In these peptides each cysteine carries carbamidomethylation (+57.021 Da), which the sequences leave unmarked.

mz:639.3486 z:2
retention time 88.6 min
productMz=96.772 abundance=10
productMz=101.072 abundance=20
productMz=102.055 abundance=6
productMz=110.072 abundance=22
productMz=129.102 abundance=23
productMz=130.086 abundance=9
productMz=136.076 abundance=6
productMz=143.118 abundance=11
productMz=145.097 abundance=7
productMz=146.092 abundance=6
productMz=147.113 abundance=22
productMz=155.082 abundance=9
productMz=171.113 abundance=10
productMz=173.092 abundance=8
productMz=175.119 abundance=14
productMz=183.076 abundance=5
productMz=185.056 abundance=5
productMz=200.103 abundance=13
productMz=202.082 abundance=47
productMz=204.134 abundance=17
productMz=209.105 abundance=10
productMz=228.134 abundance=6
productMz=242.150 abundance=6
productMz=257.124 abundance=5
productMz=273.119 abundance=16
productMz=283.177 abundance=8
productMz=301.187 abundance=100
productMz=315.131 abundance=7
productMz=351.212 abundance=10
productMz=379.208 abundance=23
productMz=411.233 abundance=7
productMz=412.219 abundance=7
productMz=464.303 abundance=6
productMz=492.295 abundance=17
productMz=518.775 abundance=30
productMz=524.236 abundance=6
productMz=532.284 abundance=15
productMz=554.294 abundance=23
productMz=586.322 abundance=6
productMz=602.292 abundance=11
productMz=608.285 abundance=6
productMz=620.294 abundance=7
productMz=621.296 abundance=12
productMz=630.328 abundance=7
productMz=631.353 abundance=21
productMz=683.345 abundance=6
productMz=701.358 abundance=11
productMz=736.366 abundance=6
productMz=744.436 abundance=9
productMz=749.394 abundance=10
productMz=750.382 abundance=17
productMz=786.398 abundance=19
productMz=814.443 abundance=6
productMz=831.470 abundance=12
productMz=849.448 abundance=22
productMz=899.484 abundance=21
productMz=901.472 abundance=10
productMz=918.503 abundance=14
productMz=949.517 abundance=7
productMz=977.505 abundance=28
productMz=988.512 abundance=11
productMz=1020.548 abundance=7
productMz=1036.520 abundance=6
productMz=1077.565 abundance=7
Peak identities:
147.113 y1
204.134 y2
301.187 y3
786.398 y7
899.484 y8
518.775 y9 2+
554.294 y10 2+
171.113 b2
242.150 b3
379.208 b4
492.295 b5
750.382 b7
849.448 b8
977.505 b9
129.102 y1-H2O
130.086 y1-NH3
283.177 y3-H2O
411.233 y4-H2O
412.219 y4-NH3
143.118 a2
351.212 a4
949.517 a9
155.082 int(PG)
209.105 int(AH)
228.134 int(VQ)
101.072 imm. Q
102.055 imm. E
110.072 imm. H
Shortlist:
  GIAHIEEVQPGK (0.99)
Mods: none
Calculated mass: 1276.6776 Da
Precursor mass error: +4.0 ppm
Explained intensity: 58%
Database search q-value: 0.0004
Neutral mass: 1276.683 Da

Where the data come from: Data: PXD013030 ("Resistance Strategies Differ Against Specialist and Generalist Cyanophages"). Recorded for this sample: organism: Synechococcus; treatment: cyanophage infection. Protein cleavage by trypsin. MS2 spectra: HCD, acquired on Q Exactive.